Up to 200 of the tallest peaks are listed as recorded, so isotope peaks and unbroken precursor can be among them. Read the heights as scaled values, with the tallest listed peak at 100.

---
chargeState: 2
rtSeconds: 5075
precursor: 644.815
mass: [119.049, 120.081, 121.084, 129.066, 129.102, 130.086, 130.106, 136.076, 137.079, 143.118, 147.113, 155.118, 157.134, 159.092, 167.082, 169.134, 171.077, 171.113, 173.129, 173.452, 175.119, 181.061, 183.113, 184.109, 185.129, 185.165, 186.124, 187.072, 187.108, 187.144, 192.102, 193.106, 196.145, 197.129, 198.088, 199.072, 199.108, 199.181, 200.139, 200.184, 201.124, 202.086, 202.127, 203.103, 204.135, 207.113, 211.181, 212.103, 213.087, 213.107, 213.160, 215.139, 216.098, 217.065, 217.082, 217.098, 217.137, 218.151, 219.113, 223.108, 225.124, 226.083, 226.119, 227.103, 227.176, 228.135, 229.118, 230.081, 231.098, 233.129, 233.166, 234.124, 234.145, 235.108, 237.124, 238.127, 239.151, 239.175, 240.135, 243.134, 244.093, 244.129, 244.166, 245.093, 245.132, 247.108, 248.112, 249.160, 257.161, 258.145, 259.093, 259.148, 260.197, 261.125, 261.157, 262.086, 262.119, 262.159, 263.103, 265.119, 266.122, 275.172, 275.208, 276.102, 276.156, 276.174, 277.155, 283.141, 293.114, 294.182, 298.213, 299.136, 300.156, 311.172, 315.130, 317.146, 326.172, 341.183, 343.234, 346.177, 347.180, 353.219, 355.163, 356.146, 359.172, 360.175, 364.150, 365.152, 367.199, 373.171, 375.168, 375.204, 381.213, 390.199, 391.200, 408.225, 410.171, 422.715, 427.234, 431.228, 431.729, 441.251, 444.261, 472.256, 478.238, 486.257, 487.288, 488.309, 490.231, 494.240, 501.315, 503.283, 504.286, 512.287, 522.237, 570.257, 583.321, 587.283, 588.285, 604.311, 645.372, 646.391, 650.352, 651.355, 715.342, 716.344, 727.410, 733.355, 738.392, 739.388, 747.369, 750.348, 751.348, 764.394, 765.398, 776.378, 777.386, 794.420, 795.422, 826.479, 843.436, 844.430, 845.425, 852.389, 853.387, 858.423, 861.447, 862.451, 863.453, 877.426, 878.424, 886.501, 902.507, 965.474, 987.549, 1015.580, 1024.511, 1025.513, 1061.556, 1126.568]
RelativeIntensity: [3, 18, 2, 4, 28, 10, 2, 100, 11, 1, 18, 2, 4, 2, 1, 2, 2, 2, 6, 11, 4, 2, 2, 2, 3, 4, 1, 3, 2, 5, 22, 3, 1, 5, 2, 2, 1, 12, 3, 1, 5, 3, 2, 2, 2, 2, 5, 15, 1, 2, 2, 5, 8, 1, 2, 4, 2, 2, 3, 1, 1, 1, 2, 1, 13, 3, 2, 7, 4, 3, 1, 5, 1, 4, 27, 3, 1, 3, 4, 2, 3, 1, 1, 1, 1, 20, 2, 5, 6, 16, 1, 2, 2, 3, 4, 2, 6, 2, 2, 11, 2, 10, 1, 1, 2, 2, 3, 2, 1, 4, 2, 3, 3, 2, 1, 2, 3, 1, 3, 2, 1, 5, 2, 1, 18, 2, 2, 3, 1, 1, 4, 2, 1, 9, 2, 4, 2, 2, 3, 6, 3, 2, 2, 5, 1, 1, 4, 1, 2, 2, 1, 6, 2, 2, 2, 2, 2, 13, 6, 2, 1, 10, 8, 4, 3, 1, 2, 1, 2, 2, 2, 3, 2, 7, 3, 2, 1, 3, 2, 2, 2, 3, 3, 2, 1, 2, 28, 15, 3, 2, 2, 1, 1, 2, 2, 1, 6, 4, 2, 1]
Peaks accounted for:
mz,ion
120.08,imm. F
121.08,imm. F 13C
129.10,y_1-H2O
130.09,y_1-NH3
130.11,y_1-H2O 13C
136.08,imm. Y
137.08,imm. Y 13C
147.11,y_1
184.11,internal PN-CO
201.12,internal LD-CO
202.13,internal LD-CO 13C
212.10,internal PN
213.11,internal PN 13C
216.10,internal DQ-CO
229.12,internal LD
233.13,internal YP-CO
234.12,internal NF-CO
237.12,a_2
238.13,a_2 13C
244.09,internal DQ
247.11,b_2-H2O
248.11,b_2-H2O 13C
257.16,y_2-H2O
258.15,y_2-NH3
259.15,y_2-NH3 13C
261.13,internal YP
262.12,internal NF
265.12,b_2
266.12,b_2 13C
275.17,y_2
359.17,internal PNF
360.18,internal PNF 13C
373.17,y_3-NH3
375.17,internal YPN
375.20,internal NFL
390.20,y_3
391.20,y_3 13C
410.17,b_3-H2O
422.72,y_7-NH3 2+
431.23,y_7 2+
431.73,y_7 2+ 13C
472.26,internal PNFL
486.26,y_4-NH3
490.23,internal NFLD
503.28,y_4
504.29,y_4 13C
522.24,internal YPNF
587.28,internal PNFLD
588.29,internal PNFLD 13C
650.35,y_5
651.36,y_5 13C
715.34,internal PNFLDQ
716.34,internal PNFLDQ 13C
747.37,y_6-NH3
764.39,y_6
765.40,y_6 13C
843.44,y_7-H2O
861.45,y_7
862.45,y_7 13C
863.45,y_7 13C2
1024.51,y_8
1025.51,y_8 13C
Potential peptides:
- YTYPNFLDQK (very strong, 99%)
PTMs: none
Elemental formula: C61H85N13O18
Share of listed intensity explained: 58%
From protein: TonB-dependent receptor (HMPREF0397_1399, D5RDW4)
Location: 242-251
Organism: Fusobacterium nucleatum
Order taken from the database: Y1-T2

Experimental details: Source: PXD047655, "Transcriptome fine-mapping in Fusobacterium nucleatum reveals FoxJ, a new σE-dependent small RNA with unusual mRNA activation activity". This sample is of Fusobacterium nucleatum subsp. nucleatum ATCC 23726 origin. Sample conditions: strain: ATCC 23726; material: cells; genome: NZ_CP028109.1. Proteins were cut into peptides with trypsin. The spectra come from Orbitrap Fusion, and fragmentation was by HCD.